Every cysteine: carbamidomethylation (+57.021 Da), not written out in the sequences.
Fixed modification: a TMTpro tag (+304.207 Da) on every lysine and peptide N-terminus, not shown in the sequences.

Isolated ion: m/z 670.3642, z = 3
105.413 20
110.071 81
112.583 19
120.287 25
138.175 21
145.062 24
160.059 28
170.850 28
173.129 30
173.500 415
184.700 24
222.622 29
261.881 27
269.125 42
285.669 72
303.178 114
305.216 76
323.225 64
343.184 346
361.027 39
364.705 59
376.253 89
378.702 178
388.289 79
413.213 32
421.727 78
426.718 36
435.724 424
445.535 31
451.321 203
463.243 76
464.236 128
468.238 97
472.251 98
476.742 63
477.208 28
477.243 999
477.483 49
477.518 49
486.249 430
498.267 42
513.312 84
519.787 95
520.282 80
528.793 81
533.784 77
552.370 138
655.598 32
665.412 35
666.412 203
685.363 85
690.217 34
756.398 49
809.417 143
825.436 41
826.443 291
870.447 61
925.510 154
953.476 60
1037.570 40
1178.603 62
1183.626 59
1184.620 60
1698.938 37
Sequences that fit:
1) AHGDANTIVCNTK (prob. 99%)
Modifications: only the fixed ones
Elemental formula: C72[13C]14H143N21[15N]4O27S
Precursor mass error: +2.5 ppm
Explained intensity: 63%
Cleavages seen: 12 of 12
Precursor neutral mass: 2008.071 Da
Order not shown by the fragments: none
Ion assignments: 110.071 = Imm-H, 285.669 = b3(2+), 305.216 = intact tag, 343.184 = b4(2+), 376.253 = b1, 378.702 = b5(2+), 426.718 = b6-H2O(2+), 435.724 = b6(2+), 451.321 = y1, 477.243 = b7-H2O(2+), 486.249 = b7(2+), 513.312 = b2, 533.784 = b8-H2O(2+), 552.370 = y2, 666.412 = y3, 685.363 = b4, 756.398 = b5, 809.417 = y4-NH3, 826.443 = y4, 870.447 = b6, 925.510 = y5, 953.476 = b7-H2O

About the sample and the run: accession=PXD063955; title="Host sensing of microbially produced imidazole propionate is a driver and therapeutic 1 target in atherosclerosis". Derived from Mus musculus. Digestion: trypsin. Instrument: Orbitrap Fusion, HCD.